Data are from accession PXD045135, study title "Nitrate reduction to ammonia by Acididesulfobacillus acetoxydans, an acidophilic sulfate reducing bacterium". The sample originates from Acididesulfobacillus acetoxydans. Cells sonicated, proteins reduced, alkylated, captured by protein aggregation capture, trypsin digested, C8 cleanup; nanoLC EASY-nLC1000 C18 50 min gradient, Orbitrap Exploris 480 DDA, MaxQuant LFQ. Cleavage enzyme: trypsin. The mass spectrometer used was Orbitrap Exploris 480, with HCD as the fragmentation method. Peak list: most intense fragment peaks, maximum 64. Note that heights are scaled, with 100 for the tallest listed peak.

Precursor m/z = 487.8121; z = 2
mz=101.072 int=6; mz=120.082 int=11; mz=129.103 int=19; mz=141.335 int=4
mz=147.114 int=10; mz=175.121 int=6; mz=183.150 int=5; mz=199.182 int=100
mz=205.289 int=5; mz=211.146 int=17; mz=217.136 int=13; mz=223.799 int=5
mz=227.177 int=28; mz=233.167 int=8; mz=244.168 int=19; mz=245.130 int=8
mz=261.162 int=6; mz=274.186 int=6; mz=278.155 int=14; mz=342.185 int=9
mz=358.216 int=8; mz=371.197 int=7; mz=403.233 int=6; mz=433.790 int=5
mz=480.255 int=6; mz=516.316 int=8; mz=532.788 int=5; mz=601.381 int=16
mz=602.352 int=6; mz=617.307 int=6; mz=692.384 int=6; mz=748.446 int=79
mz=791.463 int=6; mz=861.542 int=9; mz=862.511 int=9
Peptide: LIFLPLMK (confidence 98%)
Elemental formula: C49H83N9O9S
Calculated mass: 973.6034 Da
Mass error: +6.4 ppm
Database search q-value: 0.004
Precursor neutral mass: 973.610 Da
Order taken from the database: L4-L6
Ion assignments:
m/z 120.082: imm(F)
m/z 129.103: y1-H2O
m/z 147.114: y1
m/z 183.150: internal-LP-CO
m/z 199.182: a2
m/z 211.146: internal-LP
m/z 227.177: b2
m/z 233.167: internal-IF-CO
m/z 261.162: internal-IF
m/z 278.155: y2
m/z 342.185: internal-PLM
m/z 358.216: internal-FLP
m/z 601.381: y5
m/z 748.446: y6